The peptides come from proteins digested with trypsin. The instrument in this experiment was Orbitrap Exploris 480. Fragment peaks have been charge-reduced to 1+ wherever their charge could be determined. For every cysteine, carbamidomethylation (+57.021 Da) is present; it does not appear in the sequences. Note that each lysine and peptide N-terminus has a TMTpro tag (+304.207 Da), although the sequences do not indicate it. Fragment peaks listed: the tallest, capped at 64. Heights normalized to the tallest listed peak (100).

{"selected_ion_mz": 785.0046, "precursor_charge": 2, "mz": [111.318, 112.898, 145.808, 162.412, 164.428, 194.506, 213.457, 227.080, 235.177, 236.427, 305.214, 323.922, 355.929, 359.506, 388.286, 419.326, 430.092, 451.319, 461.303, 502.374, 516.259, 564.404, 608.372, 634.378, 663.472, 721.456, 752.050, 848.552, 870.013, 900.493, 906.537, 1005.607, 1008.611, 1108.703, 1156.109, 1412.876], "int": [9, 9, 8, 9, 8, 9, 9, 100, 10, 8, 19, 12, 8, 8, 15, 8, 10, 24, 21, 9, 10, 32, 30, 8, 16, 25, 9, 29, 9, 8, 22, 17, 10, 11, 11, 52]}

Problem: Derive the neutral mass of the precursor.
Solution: 1567.995 Da, from (m/z − 1.00728) × 2.

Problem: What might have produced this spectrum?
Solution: GVFIANVLK
Probability correct: 99%

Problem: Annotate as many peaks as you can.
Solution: {"564.404": "y2", "608.372": "b3", "848.552": "y5", "721.456": "b4", "451.319": "y1", "906.537": "b6", "461.303": "b2", "305.214": "tag ion", "1005.607": "b7", "663.472": "y3", "1108.703": "y7"}